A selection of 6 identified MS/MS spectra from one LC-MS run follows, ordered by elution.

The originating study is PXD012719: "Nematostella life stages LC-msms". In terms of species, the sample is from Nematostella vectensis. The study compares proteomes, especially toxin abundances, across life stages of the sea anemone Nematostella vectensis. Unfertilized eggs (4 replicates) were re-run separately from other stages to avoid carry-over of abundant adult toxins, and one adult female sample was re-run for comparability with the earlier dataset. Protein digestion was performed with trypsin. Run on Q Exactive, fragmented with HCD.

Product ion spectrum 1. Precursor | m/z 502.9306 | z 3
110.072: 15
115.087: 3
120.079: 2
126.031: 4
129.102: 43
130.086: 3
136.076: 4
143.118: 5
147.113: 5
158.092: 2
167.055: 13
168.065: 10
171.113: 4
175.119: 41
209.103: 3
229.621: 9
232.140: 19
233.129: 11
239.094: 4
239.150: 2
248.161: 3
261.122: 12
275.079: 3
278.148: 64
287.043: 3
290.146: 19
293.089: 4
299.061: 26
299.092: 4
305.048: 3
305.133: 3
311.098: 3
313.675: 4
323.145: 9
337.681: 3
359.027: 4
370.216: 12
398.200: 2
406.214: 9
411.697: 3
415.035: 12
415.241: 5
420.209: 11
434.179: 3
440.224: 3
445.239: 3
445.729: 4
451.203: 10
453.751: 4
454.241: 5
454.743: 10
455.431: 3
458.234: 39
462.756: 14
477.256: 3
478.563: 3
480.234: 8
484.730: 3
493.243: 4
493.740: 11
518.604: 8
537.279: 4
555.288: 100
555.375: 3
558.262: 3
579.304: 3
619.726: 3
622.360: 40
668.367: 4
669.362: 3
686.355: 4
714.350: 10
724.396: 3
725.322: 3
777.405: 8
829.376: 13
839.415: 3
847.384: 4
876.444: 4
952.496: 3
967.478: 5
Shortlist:
1. ANHQKPYIPPEGR	near certain
Formula: C67H103N21O19 | Matched intensity: 48% | Cleavages seen: 8 of 12 | Precursor neutral mass: 1505.770 Da | Residues whose order the peaks leave open: A1-H3, P6-Y7, P10-E11
Fragment ions: 110.07 (imm H), 136.08 (imm Y), 158.09 (a2), 175.12 (y1), 229.62 (y4^2), 232.14 (y2), 233.13 (int. PY-CO), 261.12 (int. PY), 278.15 (y5^2), 305.13 (b3-H2O), 323.15 (b3), 411.70 (b7-NH3^2), 420.21 (b7^2), 434.18 (b4-NH3), 440.22 (y4-H2O), 451.20 (b4), 458.23 (y4), 537.28 (y5-H2O), 555.29 (y5), 579.30 (b5), 668.37 (y6), 839.42 (b7), 952.50 (b8)

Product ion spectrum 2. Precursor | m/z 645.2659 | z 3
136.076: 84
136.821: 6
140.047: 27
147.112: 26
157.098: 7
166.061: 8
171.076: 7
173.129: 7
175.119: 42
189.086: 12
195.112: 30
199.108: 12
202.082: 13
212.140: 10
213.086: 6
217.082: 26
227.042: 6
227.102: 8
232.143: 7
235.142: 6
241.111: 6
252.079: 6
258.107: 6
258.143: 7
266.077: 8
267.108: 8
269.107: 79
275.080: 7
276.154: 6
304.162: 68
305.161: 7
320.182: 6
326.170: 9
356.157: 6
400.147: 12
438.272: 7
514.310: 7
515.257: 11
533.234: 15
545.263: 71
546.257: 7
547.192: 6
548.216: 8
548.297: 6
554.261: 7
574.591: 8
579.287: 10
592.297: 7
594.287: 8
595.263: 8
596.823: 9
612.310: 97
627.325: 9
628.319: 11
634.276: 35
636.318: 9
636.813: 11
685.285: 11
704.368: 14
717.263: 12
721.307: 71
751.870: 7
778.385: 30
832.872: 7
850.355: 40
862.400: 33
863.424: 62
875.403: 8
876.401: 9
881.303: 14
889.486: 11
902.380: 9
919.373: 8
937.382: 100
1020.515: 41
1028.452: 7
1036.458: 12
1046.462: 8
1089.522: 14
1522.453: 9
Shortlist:
1. NSAC(cam)NSTYVSESTNDER	near certain
Formula: C74H116N24O35S | Matched intensity: 36% | Cleavages seen: 10 of 16 | Precursor neutral mass: 1932.776 Da | Residues whose order the peaks leave open: N1-S2, A3-N5, S6-Y8, N14-D15
Fragment ions: 136.08 (imm Y), 175.12 (y1), 202.08 (b2), 304.16 (y2), 533.23 (y4), 547.19 (b5), 634.28 (y5), 685.29 (y12-H2O^2), 717.26 (b7-H2O), 721.31 (y6), 850.36 (y7), 881.30 (b8-NH3), 919.37 (y8-H2O), 937.38 (y8), 1036.46 (y9)

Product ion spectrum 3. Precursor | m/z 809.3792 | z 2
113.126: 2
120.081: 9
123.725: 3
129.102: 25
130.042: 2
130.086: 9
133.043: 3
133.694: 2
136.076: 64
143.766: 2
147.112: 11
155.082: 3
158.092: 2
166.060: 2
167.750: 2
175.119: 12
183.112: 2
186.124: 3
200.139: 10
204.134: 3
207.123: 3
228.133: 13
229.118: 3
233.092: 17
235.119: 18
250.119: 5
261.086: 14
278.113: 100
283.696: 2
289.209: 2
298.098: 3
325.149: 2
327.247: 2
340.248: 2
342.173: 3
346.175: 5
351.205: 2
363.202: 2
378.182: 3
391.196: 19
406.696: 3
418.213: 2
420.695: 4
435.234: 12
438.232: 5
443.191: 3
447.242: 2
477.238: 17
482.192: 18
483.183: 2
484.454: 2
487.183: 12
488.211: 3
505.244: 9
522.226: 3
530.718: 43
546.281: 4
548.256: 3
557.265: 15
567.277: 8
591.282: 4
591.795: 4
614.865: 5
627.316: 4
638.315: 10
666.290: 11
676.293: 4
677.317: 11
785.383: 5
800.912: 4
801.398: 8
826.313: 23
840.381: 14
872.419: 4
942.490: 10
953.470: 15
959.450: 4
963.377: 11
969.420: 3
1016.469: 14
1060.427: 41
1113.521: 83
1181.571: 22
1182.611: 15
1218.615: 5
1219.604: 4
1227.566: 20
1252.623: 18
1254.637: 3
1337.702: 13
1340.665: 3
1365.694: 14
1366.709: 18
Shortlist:
1. YNINPGSSFAESFGK	near certain
Formula: C73H104N18O24 | Matched intensity: 48% | Cleavages seen: 13 of 14 | Precursor neutral mass: 1616.744 Da | Residues whose order the peaks leave open: Y1-N2
Fragment ions: 120.08 (imm F), 129.10 (y1-H2O), 130.09 (y1-NH3), 136.08 (imm Y), 147.11 (y1), 155.08 (int. PG), 186.12 (y2-H2O), 200.14 (int. NI-CO), 204.13 (y2), 228.13 (int. NI), 250.12 (a2), 261.09 (b2-NH3), 278.11 (b2), 351.21 (y3), 363.20 (a3), 391.20 (b3), 438.23 (y4), 488.21 (b4-NH3), 505.24 (b4), 548.26 (y11-H2O^2), 557.27 (y11^2), 567.28 (y5), 638.32 (y6), 785.38 (y7), 872.42 (y8), 959.45 (y9), 1016.47 (y10), 1113.52 (y11), 1227.57 (y12), 1340.67 (y13)

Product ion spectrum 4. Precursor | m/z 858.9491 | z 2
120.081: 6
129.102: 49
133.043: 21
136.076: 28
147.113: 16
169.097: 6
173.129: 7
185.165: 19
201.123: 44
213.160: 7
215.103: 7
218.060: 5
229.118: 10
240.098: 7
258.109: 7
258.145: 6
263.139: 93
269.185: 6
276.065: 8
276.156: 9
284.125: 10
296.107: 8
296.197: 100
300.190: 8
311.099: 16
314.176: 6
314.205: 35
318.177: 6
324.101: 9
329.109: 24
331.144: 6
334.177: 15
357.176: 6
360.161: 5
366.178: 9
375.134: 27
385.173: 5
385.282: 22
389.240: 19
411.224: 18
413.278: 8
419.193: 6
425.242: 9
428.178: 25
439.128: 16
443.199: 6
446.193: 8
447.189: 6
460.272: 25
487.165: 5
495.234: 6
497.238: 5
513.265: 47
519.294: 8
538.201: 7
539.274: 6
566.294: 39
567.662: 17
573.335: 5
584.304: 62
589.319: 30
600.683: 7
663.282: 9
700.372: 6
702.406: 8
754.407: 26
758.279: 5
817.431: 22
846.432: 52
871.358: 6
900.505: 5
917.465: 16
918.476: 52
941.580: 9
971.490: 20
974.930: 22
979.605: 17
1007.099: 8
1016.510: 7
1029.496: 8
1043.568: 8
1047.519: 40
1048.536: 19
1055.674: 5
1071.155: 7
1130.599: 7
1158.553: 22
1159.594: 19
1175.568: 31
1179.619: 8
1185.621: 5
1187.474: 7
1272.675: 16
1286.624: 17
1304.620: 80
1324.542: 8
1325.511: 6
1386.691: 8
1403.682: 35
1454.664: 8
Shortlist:
1. LSIVEQETDIEALEK	near certain
Formula: C74H125N17O29 | Matched intensity: 41% | Cleavages seen: 13 of 14 | Precursor neutral mass: 1715.884 Da | Residues whose order the peaks leave open: L1-S2
Fragment ions: 129.10 (y1-H2O), 147.11 (y1), 173.13 (a2), 201.12 (b2), 258.15 (y2-H2O), 276.16 (y2), 296.20 (b3-H2O), 300.19 (int. SIV), 314.21 (b3), 357.18 (int. VEQ), 385.28 (a4), 389.24 (y3), 413.28 (b4), 460.27 (y4), 589.32 (y5), 702.41 (y6), 817.43 (y7), 918.48 (y8), 1029.50 (y9-H2O), 1047.52 (y9), 1158.55 (y10-NH3), 1175.57 (y10), 1286.62 (y11-H2O), 1304.62 (y11), 1403.68 (y12)

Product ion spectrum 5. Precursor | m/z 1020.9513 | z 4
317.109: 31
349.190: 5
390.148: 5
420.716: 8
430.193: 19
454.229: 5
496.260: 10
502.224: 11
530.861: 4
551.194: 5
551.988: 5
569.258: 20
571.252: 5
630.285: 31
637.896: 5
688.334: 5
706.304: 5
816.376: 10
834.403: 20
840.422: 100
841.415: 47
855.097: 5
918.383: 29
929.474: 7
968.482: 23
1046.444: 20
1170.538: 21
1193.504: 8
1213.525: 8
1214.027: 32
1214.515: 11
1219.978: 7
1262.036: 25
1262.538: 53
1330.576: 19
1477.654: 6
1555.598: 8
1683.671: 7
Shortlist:
1. NSDIFTGVLYNGYNPPPGFC(cam)FDQFC(cam)SDQPIQDDPR	very likely
Formula: C181H254N46O59S2 | Matched intensity: 68% | Cleavages seen: 12 of 34 | Precursor neutral mass: 4079.776 Da | Residues whose order the peaks leave open: N1-D3, F5-V8, L9-N14, P16-Q23, S26-D27, P29-I30, D32-R35
Fragment ions: 317.11 (b3), 349.19 (int. PPPG), 420.72 (y7^2), 430.19 (b4), 454.23 (int. DQPI), 496.26 (int. PPPGF), 502.22 (y4), 551.19 (int. C(cam)FDQ), 569.26 (int. PIQDD), 630.29 (y5), 706.30 (int. PPGFC(cam)F), 816.38 (b8-H2O), 834.40 (b8), 840.42 (y7), 929.47 (b9-H2O), 968.48 (y8), 1170.54 (y10), 1213.53 (y20^2), 1262.04 (y21^2), 1262.54 (y21^2+i), 1330.58 (y11), 1477.65 (y12)

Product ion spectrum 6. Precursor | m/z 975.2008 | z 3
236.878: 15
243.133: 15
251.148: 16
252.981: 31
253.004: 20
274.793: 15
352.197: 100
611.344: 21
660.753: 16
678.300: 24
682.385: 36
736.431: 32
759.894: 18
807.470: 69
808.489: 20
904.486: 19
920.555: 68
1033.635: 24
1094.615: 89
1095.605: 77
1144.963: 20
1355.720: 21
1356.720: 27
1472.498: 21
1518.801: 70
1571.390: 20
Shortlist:
1. TLHLSLAALLGSEVYNFGELLAHDVLK	very likely
Formula: C135H215N33O39 | Matched intensity: 67% | Cleavages seen: 10 of 26 | Precursor neutral mass: 2922.581 Da | Residues whose order the peaks leave open: T1-H3, L4-A7, G11-V14, N16-F17, G18-L21, H23-K27
Fragment ions: 243.13 (int. EL), 251.15 (int. LH), 352.20 (b3), 611.34 (y5), 682.39 (y6), 736.43 (b7), 759.89 (y13^2), 807.47 (b8), 920.56 (b9), 1033.64 (b10), 1094.62 (y10), 1355.72 (y12), 1356.72 (y12+i), 1518.80 (y13)